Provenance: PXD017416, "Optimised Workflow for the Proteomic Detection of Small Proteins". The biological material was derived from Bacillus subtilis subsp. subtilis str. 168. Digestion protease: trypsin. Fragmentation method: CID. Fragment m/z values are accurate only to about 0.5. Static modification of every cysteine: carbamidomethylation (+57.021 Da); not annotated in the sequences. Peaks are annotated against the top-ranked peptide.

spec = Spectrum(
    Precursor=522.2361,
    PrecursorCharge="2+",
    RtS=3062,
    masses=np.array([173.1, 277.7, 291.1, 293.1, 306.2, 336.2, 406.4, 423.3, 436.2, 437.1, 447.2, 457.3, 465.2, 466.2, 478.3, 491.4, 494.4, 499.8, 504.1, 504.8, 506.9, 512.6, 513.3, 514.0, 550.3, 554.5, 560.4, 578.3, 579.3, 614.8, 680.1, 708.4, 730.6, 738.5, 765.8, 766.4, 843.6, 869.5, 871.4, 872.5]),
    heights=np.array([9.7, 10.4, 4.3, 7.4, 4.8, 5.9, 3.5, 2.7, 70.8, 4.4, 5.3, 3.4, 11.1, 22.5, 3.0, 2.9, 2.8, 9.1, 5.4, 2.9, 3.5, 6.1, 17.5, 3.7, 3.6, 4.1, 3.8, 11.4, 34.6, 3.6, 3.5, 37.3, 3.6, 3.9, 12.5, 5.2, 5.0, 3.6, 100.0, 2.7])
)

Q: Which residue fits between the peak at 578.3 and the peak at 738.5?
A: The residue mass of cysteine (C) with carbamidomethylation is 160.0, which matches the gap of 160.2.

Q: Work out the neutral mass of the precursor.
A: It comes to 1042.458 Da, via (m/z − 1.00728) × 2.

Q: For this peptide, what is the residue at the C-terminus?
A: Residue: arginine (R).

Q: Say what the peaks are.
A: 306.2 [y2 +MR]; 466.2 [y3 +C]; 579.3 [y4 +L]; 708.4 [y5 +E]; 871.4 [y6 +Y]; 436.2 [y6++]; 173.1 [b2 +TA]; 336.2 [b3 +Y]; 465.2 [b4 +E]; 578.3 [b5 +L]; 738.5 [b6 +C]; 869.5 [b7 +M]; 447.2 [b4-H2O]; 560.4 [b5-H2O]; 513.3 [parent-H2O++]; 872.5 [y6 M+1]

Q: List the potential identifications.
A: TAYELCMR
How sure: confident, 99%

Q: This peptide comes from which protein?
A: Antilisterial bacteriocin subtilosin biosynthesis protein AlbA (albA, P71011), residues 47 to 54.

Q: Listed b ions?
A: b2, b3, b4, b5, b6 and b7.

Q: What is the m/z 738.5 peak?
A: The signal at m/z 738.5 is annotated b6: the first 6 residues (TAYELC), charge 1+.

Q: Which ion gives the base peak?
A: The identity of the m/z 871.4 peak is y6: the last 6 residues (YELCMR), charge 1+.